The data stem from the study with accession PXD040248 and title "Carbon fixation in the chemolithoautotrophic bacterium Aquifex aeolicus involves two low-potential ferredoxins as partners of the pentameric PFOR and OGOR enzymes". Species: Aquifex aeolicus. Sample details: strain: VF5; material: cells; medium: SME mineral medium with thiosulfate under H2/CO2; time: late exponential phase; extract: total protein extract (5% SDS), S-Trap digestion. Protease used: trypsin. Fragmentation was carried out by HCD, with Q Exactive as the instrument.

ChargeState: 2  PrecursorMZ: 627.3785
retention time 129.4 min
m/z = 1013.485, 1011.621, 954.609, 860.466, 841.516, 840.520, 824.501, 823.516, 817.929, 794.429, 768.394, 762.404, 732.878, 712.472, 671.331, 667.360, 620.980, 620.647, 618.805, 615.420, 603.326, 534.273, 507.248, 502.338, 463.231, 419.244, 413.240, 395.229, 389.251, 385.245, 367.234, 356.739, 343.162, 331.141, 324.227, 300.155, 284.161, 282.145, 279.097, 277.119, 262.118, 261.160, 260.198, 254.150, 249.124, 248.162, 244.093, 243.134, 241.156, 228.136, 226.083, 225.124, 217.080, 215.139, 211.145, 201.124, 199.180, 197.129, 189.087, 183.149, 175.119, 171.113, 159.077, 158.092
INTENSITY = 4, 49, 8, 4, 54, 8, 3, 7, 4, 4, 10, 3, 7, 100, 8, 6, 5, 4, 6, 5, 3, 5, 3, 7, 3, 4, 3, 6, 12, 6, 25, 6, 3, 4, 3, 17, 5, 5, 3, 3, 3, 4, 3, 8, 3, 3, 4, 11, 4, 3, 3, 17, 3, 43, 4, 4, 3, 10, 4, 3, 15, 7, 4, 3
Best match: ELGIEPLILTR (prob. 99%)
Formula: C57H100N14O17; Calculated mass: 1252.7391 Da; Bonds covered: 8 of 10; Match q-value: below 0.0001; Protein match: L-aspartate oxidase (nadB, O66973); Taxon: Aquifex aeolicus; Precursor neutral mass: 1252.742 Da
Labelled peaks:
y1 175.12
y3 389.25
y4 502.34
y5 615.42
y6 712.47
y6++ 356.74
y7 841.52
y9 1011.62
b2 243.13
b3 300.16
b4 413.24
y1-NH3 158.09
b2-H2O 225.12
b3-H2O 282.15
b4-H2O 395.23
a2 215.14
a4 385.25
int LG 171.11
int PL-CO 183.15
int PL 211.15
int PLI 324.23